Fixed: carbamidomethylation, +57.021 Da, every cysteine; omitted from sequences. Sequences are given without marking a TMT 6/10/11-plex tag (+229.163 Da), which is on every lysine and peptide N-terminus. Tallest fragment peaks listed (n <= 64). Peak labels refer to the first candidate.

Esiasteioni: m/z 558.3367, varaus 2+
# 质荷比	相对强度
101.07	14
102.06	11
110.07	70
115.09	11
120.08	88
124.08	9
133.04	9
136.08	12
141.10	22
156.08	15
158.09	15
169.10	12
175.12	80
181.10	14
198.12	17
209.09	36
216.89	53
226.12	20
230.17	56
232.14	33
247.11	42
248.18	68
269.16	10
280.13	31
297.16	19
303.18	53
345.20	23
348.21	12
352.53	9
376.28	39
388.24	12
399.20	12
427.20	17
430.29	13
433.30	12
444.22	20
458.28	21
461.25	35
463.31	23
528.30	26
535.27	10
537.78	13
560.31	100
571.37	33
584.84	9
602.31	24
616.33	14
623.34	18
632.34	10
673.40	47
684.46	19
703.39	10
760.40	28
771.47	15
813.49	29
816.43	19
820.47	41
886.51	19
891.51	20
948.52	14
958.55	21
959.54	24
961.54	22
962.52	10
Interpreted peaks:
| m/z | ion |
|---|---|
| 175.12 | y1 +R |
| 303.18 | y2 +Q |
| 771.47 | y6 |
| 345.20 | b1 +D |
| 458.28 | b2 +L |
| 571.37 | b3 +I |
| 684.46 | b4 +I |
| 813.49 | b5 +E |
| 158.09 | y1-NH3 |
| 430.29 | a2 |
| 101.07 | immonium Q |
| 102.06 | immonium E |
| 230.17 | intact tag |
Match: DLIIEQR
Probability correct: 98%
Modified residues: only the fixed ones | Elemental formula: C46[13C]4H87N12[15N]O15 | From protein: Vigilin (Hdlbp, Q9Z1A6) | Organism: Rattus norvegicus | Measured neutral mass: 1114.659 Da

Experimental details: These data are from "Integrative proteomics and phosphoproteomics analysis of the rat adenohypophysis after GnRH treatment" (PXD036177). Derived from Rattus norvegicus. Recorded for this sample: material: adenohypophysis; multiplexed conditions: negative control and GnRH (gonadorelin) treated. Proteins were digested with trypsin. Instrument: Q Exactive HF, HCD.